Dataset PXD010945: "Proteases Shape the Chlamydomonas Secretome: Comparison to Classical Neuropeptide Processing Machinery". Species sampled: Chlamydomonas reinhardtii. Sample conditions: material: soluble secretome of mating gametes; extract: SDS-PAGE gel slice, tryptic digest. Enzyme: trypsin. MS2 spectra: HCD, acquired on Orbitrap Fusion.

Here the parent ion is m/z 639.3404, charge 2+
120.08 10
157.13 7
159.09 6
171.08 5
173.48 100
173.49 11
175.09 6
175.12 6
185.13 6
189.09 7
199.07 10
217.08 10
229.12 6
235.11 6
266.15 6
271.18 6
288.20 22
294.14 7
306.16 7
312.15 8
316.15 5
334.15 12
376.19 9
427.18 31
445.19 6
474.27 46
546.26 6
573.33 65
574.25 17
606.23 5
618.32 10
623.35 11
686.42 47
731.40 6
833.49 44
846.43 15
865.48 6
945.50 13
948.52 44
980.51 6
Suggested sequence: ESIDFLVGEIR, 0.99
Modifications: none
Calculated mass: 1276.6663 Da
Error: -0.1 ppm
Source protein: Aminoglycoside phosphotransferase domain-containing protein (CHLRE_07g334350v5, A0A2K3DK39)
Protein positions: 221-231
Species: Chlamydomonas reinhardtii
Annotated peaks: 573.33 -> y5, 686.42 -> y6, 474.27 -> y4, 833.49 -> y7, 948.52 -> y8, 427.18 -> b4-H2O, 288.20 -> y2, 574.25 -> b5-H2O, 217.08 -> b2, 199.07 -> b2-H2O, 120.08 -> immonium F, 376.19 -> internal IDF, 312.15 -> b3-H2O, 189.09 -> a2, 175.12 -> y1, 229.12 -> internal ID, 445.19 -> b4, 271.18 -> y2-NH3, 316.15 -> internal SID
Likely co-fragmented peptide: FWVDLGADSLR, 2+, precursor 639.83. Ions: 334.15 -> b2, 618.32 -> y6, 731.40 -> y7, 846.43 -> y8, 945.50 -> y9